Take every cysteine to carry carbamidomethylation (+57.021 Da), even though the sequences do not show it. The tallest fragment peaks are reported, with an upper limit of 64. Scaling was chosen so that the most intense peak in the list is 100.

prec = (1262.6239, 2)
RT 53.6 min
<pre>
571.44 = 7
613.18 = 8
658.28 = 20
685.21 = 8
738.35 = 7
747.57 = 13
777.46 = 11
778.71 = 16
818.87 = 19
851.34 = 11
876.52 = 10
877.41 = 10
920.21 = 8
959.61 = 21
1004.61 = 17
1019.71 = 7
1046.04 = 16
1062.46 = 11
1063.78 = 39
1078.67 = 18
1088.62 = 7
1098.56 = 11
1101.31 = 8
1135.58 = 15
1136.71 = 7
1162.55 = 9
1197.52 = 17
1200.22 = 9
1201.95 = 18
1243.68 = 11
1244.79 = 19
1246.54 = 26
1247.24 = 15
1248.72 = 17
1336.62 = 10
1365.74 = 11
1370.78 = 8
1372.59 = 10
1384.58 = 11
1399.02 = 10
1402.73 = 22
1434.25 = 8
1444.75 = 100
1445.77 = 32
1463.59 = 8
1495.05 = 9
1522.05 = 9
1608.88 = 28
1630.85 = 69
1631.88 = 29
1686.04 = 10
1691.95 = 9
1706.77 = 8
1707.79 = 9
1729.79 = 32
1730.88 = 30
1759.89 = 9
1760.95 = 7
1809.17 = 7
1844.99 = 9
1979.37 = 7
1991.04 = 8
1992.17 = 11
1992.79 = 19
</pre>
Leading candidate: QKEFFDVWPVLMGEAPAYSGPR
Probability correct: 99%
Theoretical neutral mass: 2523.2257 Da; Precursor error: +3.0 ppm; Intensity explained: 49%; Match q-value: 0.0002; Neutral mass: 2523.233 Da
Fragment matches: y7 at 747.57, b6-H2O at 777.46, b7-H2O at 876.52, b7-NH3 at 877.41, y10 at 1004.61, b8-H2O at 1062.46, b8-NH3 at 1063.78, b19^2+ at 1098.56, y11 at 1135.58, y11 M+1 at 1136.71, y12 at 1248.72, y14 at 1444.75, y14 M+1 at 1445.77, y15 at 1630.85, y15 M+1 at 1631.88, b14 at 1706.77, b14 M+1 at 1707.79, y16 at 1729.79, y16 M+1 at 1730.88, b15-H2O at 1759.89, y17 at 1844.99, y18 at 1992.17

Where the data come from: Taxonomy: Rattus norvegicus. The sample: strain: Brown Norway; material: retina. Digested with trypsin. The peptides were measured on LTQ Orbitrap Velos. Fragments were measured at unit resolution, so match them within 0.5 m/z.